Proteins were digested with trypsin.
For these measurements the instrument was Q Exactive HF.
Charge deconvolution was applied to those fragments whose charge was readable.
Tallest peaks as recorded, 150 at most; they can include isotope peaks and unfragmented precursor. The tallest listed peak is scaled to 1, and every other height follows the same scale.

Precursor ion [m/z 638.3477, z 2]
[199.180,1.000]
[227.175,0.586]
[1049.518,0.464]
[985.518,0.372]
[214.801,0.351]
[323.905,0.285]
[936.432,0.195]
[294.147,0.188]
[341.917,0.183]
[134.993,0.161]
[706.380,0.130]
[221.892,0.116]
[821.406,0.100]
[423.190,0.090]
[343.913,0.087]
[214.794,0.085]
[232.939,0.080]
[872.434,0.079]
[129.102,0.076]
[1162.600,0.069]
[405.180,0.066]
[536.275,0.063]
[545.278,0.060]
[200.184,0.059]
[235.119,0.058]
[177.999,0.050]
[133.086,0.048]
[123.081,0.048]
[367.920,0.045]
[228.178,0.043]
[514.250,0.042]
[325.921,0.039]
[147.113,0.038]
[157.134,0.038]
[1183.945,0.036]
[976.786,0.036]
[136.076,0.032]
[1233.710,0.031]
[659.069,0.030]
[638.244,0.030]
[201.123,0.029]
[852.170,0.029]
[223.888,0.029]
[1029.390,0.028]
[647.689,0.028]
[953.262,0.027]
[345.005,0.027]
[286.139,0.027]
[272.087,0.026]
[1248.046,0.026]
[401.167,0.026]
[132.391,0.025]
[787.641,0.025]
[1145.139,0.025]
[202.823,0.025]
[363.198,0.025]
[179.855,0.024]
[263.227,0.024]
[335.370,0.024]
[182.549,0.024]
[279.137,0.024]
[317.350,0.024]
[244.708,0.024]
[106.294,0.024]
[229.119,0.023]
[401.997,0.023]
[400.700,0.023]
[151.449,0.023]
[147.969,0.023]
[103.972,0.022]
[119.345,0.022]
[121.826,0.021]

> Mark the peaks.
147.113 y1+ +K | 294.147 y2+ +M[Oxidation] | 423.190 y3+ +E | 536.275 y4+ +L | 706.380 y6+ +GL | 821.406 y7+ +D | 936.432 y8+ +D | 1049.518 y9+ +L | 1162.600 y10+ +L | 227.175 b2+ +IL | 129.102 y1-H2O+ | 405.180 y3-H2O+ | 872.434 y8-CH4SO+ | 985.518 y9-CH4SO+ | 199.180 a2+ | 201.123 internal LD-CO | 229.119 internal LD | 286.139 internal DGL | 401.167 internal LDDG | 200.184 a2+ isotope | 228.178 b2+ isotope

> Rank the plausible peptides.
ILLDDGLLEM[Oxidation]K
Match confidence: 99%

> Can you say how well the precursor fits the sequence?
The expected m/z is 638.3469, making the error +1.3 ppm.

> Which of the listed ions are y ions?
y1, y2, y3, y4, y6, y7, y8, y9 and y10.

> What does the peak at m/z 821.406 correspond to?
At m/z 821.406: y7+, corresponding to the last 7 residues (DGLLEMK), charge 1+.

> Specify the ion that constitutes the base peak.
Ion: a2+. m/z: 199.180. Corresponds to the first 2 residues (IL), charge 1+, minus CO.